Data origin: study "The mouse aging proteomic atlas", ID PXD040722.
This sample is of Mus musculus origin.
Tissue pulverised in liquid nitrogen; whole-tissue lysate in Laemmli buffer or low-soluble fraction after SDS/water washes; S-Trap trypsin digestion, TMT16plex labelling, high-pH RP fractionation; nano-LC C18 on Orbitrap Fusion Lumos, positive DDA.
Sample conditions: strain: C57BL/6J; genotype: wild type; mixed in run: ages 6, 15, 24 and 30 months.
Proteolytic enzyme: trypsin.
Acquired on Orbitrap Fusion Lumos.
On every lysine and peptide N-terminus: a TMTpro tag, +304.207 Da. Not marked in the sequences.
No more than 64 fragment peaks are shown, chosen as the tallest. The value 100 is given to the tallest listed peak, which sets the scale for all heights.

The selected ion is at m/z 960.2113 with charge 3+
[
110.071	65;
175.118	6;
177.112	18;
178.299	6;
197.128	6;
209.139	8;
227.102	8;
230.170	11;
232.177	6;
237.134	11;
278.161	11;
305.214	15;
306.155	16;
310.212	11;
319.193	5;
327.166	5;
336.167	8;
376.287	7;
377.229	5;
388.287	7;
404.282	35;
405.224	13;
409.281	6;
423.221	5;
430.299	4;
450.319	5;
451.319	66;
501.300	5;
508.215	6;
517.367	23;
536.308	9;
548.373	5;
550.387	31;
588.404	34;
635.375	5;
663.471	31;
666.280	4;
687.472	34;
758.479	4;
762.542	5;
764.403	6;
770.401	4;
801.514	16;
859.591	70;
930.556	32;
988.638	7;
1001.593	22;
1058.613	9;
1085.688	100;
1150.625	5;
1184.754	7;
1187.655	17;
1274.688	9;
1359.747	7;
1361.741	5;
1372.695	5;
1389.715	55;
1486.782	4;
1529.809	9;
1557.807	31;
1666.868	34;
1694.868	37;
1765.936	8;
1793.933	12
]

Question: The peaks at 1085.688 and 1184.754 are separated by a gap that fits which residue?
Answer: It works out to 99.066, which fits valine (V) (residue mass 99.068).

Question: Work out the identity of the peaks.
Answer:
H immonium	110.071
int. VP	197.128
int. HV-CO	209.139
int. PE	227.102
int. HV	237.134
whole tag	305.214
int. PAH	306.155
int. PVL	310.212
a1	376.287
b1	404.282
int. PAHV	405.224
int. PVLV	409.281
int. VPEP	423.221
y5^2	430.299
y1	451.319
b2	517.367
int. PEPVL	536.308
y2	550.387
b3	588.404
int. PEPVLV	635.375
y3	663.471
b4	687.472
y4	762.542
b5	801.514
y5	859.591
b6	930.556
y6	988.638
b7	1001.593
b8	1058.613
y7	1085.688
y8	1184.754
b9	1187.655
b10	1274.688
b11-NH3	1372.695
b11	1389.715
a13	1529.809
b13	1557.807
a14	1666.868
b14	1694.868
a15	1765.936
b15	1793.933

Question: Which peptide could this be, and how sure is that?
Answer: VLAVNEAGESDPAHVPEPVLVK - secure, 99%

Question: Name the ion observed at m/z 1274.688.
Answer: Identity of m/z 1274.688: b10 - the first 10 residues (VLAVNEAGES), charge 1+.

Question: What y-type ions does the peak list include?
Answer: y1, y2, y3, y4, y5, y6, y7 and y8.

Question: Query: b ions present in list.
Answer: b1, b2, b3, b4, b5, b6, b7, b8, b9, b10, b11, b13, b14 and b15.

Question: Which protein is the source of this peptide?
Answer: Titin (Ttn, A2ASS6), residues 18978 to 18999.